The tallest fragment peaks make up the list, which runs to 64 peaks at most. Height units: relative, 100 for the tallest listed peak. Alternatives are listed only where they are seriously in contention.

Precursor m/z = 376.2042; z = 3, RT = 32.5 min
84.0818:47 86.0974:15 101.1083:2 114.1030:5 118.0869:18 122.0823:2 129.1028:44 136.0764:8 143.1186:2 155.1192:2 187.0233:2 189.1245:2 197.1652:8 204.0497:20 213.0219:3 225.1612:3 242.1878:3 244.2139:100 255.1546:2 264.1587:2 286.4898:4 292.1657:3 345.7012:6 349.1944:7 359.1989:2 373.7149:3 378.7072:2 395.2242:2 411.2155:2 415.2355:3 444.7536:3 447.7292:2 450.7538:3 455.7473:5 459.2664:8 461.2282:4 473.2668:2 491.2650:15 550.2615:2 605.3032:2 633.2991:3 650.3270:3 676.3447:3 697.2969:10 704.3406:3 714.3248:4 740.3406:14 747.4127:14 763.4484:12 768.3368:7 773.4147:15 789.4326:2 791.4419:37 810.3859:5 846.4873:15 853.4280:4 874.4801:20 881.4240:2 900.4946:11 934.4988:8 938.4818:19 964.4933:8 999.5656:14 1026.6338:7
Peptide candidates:
* KIYERTM[Oxidation]AV - 99%
Modifications: oxidation on M7; Theoretical neutral mass: 1125.5852 Da; Mass error: +4.9 ppm; Bonds covered: 5 of 8; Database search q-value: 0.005; Species: Homo sapiens
Peaks accounted for: {"118.0869": "y1", "189.1245": "y2", "242.1878": "b2", "345.7012": "b5++", "791.4419": "b6", "938.4818": "b7", "704.3406": "y6-H2O", "934.4988": "y8-CH4SO", "225.1612": "b2-NH3", "874.4801": "b7-CH4SO", "461.2282": "b7-NH3++", "101.1083": "a1", "763.4484": "a6", "84.0818": "imm K-NH3", "86.0974": "imm L/I", "136.0764": "imm Y"}

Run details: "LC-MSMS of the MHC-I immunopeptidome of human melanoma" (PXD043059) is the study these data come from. The sample comes from Homo sapiens. Recorded for this sample: extract: MHC class I immunoprecipitated peptides. The peptides were analyzed without enzymatic digestion. Note that the instrument was orbitrap.